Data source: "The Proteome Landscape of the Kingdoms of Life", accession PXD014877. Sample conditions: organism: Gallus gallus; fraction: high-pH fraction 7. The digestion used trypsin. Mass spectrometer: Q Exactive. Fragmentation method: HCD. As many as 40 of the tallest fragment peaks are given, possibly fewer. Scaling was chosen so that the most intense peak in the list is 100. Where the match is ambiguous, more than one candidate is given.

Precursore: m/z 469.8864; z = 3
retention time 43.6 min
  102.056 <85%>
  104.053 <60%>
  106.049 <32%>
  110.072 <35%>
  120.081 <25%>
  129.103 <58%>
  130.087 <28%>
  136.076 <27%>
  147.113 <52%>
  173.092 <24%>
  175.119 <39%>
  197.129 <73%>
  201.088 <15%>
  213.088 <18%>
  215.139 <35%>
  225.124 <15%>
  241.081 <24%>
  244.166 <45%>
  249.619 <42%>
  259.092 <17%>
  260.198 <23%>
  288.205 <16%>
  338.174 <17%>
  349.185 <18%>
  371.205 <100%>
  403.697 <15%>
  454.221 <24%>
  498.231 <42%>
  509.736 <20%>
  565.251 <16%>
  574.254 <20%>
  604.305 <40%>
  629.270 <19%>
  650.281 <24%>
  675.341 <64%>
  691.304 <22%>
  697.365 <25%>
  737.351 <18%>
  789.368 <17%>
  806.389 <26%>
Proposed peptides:
* ELEETMAGERDK | very likely, 90%
PTMs: none; Formula: C56H94N16O24S; Mass error: +1.9 ppm; Matched intensity: 48%; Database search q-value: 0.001; Order taken from the database: E1-E4, G8-D11
Ion assignments: 147.113 (y1 +K); 604.305 (y5); 675.341 (y6 +A); 338.174 (y6^2+); 806.389 (y7 +M); 403.697 (y7^2+); 454.221 (y8^2+ +T); 129.103 (y1-H2O); 130.087 (y1-NH3); 789.368 (y7-NH3); 509.736 (y9-H2O^2+); 574.254 (y10-H2O^2+); 225.124 (b2-H2O); 565.251 (b10-NH3^2+); 102.056 (a1); 215.139 (a2); 241.081 (EE-H2O internal); 259.092 (EE internal); 104.053 (imm M)